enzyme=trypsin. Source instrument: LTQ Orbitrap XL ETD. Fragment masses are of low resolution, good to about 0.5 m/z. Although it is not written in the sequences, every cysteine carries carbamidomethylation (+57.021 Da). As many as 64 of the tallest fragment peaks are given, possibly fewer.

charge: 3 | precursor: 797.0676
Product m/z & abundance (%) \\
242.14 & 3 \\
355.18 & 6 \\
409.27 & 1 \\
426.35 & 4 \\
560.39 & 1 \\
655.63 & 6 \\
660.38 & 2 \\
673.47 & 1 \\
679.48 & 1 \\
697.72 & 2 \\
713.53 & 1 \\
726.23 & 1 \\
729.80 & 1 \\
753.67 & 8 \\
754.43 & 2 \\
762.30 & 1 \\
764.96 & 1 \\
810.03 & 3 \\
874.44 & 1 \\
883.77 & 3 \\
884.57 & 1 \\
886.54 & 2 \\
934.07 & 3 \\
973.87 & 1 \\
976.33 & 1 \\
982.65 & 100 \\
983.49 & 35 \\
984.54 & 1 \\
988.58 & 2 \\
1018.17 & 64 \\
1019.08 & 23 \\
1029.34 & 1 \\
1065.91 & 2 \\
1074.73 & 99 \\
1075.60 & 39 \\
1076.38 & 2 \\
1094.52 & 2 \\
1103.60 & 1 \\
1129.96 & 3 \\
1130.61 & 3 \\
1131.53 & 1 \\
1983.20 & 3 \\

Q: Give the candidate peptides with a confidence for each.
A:
1. LQIAPTFLGETDDDEALAGEKR | 99%

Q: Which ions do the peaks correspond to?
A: 982.65: y18++, 1074.73: y20++, 1018.17: y19++, 753.67: y14++ or y21-H2O+++, 355.18: b3, 426.35: b4, 883.77: y16++, 934.07: y17++, 242.14: b2, 810.03: y15++, 988.58: y9, 1103.60: y10

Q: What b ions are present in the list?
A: b2, b3 and b4.